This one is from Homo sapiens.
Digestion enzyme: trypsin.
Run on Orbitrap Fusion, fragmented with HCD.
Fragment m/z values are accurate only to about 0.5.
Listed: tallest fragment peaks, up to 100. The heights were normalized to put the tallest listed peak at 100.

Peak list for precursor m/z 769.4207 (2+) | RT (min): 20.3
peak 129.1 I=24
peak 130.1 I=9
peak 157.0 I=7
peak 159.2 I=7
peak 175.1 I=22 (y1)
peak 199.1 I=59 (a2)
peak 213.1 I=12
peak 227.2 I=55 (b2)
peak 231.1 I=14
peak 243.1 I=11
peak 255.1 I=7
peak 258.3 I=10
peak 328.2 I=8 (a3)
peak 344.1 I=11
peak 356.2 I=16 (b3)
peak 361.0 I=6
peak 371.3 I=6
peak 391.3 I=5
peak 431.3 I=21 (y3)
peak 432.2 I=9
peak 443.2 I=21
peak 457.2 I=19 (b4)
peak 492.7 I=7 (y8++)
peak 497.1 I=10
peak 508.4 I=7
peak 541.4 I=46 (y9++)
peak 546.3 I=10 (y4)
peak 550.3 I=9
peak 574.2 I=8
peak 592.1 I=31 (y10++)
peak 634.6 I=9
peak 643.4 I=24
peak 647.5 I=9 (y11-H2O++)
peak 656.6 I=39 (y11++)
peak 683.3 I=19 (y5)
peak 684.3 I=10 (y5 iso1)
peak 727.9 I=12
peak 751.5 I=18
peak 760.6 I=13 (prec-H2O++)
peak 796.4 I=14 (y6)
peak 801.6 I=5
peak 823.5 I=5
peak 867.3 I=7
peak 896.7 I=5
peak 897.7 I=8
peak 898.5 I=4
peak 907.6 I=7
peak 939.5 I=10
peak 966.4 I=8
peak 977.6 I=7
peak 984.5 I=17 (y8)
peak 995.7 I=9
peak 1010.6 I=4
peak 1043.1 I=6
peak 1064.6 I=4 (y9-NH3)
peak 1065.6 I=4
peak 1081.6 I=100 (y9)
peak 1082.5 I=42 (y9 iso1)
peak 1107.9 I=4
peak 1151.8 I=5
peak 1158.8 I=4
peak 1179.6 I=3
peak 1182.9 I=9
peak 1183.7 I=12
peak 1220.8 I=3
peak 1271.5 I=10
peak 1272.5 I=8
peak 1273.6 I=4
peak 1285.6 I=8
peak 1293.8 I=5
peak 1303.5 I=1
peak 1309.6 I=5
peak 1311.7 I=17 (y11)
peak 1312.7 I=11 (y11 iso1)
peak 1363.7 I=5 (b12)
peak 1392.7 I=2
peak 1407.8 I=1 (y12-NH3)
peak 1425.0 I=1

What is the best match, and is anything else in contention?
LLETPSTLHDQKR, 99%

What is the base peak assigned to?
Ion: y9. m/z: 1081.6. Corresponds to the last 9 residues (PSTLHDQKR), charge 1+.

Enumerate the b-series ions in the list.
b2, b3, b4 and b12.

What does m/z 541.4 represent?
The annotation at m/z 541.4 is y9++, which stands for the last 9 residues (PSTLHDQKR), charge 2+.

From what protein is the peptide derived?
Exocyst complex component 2 (EXOC2, Q96KP1), residues 343 to 355.